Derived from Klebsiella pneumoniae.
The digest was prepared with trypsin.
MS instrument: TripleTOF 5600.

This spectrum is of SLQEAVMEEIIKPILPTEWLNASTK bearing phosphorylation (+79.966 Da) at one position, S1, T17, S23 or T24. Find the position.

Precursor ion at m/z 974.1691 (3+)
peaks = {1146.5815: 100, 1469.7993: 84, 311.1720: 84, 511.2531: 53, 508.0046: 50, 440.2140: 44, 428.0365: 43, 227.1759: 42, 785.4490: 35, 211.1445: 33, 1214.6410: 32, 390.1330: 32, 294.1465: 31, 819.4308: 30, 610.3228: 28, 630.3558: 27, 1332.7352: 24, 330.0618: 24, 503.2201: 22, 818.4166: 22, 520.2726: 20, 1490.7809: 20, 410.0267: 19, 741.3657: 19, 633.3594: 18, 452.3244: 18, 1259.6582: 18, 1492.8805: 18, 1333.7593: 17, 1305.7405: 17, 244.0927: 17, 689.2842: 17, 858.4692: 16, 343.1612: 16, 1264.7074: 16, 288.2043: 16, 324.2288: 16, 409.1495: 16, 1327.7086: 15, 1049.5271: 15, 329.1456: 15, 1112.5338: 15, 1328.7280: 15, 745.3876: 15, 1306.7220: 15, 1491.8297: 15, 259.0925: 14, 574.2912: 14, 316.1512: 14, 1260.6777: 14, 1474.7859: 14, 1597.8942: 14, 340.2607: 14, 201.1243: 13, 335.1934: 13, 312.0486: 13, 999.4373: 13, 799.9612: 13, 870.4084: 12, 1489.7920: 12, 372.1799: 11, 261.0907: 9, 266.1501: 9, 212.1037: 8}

A modification at S1 accounts for y10 at 1146.5815, y11 at 1259.6582 and y13 at 1469.7993, whereas one at T17 does not. The evidence from y7 at 819.4308, y10 at 1146.5815 and y13 at 1469.7993 fits S1 and not S23. Placement on S1 fits y7 at 819.4308, y10 at 1146.5815 and y13 at 1469.7993; placement on T24 does not. Answer: S1 (S(ph)LQEAVMEEIIKPILPTEWLNASTK).

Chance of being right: 99%
Matched peaks: y3 = 335.19, y5 = 520.27, y6 = 633.36, y7 = 819.43, y9 = 1049.53, y10 = 1146.58, y11 = 1259.66, y13 = 1469.80, y14 = 1597.89, b3 = 409.15, b3-H3PO4 = 311.17, b4-H3PO4 = 440.21, b5-H3PO4 = 511.25, b6-H3PO4 = 610.32, b7-H3PO4 = 741.37, b8-H3PO4 = 870.41, b9-H3PO4 = 999.44, b10-H3PO4 = 1112.53, internal-PIL = 324.23, internal-QEA = 329.15, internal-EEI = 372.18, internal-MEE = 390.13, internal-IIKP = 452.32, internal-MEEI = 503.22